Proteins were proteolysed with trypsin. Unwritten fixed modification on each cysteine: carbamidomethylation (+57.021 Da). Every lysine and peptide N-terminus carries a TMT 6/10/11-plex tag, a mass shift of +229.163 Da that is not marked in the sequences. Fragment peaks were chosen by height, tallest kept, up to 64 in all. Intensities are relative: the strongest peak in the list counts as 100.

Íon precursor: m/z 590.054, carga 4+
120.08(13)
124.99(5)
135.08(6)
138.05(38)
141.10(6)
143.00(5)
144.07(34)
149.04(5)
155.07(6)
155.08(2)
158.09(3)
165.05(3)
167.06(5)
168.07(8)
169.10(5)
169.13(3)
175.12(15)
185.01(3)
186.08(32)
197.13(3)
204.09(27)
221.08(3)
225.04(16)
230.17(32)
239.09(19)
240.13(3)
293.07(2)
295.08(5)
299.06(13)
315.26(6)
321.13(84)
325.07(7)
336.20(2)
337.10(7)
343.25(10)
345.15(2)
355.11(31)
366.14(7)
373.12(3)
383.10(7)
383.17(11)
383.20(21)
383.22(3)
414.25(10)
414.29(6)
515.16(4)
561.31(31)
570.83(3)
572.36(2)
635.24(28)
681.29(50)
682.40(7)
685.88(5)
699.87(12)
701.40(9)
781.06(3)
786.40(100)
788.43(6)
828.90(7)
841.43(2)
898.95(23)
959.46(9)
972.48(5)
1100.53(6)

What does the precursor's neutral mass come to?
(m/z − 1.00728) × 4 = 2356.187 Da.

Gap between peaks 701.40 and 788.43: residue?
They sit 87.03 apart, and that matches serine (S) (residue mass 87.03).

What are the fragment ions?
175.12: y1 +R
414.25: y4 +PAA
561.31: y5 +F
959.46: y9
828.90: y15(2+)
343.25: b1 +L
414.29: b2 +A
572.36: b4 +GT
701.40: b5 +E
788.43: b6 +S
570.83: b9(2+) +PVR
699.87: b11(2+) +EE
841.43: b14(2+) +PGE
898.95: b15(2+) +D
972.48: b16(2+) +F
158.09: y1-17
315.26: a1
786.40: p(3+)
240.13: internal PAA
120.08: imm. F
230.17: whole tag

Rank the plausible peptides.
1. LAGTESPVREEPGEDFPAAR, confident

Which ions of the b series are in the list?
b1, b2, b4, b5, b6, b9, b11, b14, b15 and b16.

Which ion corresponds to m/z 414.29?
What appears at m/z 414.29 is b2, namely the first 2 residues (LA), charge 1+.